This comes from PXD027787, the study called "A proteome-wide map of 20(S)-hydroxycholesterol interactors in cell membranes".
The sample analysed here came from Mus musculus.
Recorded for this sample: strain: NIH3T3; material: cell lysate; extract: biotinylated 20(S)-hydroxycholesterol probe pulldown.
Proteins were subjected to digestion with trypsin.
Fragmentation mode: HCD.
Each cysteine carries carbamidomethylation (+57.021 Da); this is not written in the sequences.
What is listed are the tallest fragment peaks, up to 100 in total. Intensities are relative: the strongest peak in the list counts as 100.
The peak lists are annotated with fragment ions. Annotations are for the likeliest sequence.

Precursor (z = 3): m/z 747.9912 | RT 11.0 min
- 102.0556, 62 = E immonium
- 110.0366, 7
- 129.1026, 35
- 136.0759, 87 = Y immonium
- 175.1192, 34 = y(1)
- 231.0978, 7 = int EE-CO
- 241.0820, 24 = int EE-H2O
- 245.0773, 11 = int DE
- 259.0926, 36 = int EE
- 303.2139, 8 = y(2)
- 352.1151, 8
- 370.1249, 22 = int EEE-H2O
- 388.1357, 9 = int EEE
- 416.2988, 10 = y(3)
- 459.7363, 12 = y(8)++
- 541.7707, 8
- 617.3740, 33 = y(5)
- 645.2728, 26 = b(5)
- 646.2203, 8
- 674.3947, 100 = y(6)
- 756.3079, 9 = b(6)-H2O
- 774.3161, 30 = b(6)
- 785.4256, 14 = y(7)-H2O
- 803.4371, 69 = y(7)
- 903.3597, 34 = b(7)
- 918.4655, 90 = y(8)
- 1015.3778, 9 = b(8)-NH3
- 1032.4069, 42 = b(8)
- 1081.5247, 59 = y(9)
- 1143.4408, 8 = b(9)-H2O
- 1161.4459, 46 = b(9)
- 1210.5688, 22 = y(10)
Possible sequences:
1) KEEEEEEEEYDEGSNLKR, 0.99
Mods: none
Precursor error: -1.7 ppm
Matched intensity: 93%
Backbone bonds with an ion: 12 of 17
Protein: Malectin (Mlec, Q6ZQI3)
Residues: 229-246
Organism: Mus musculus
Observed mass: 2240.952 Da
Residues the ladder does not order: K1-E5, S14-N15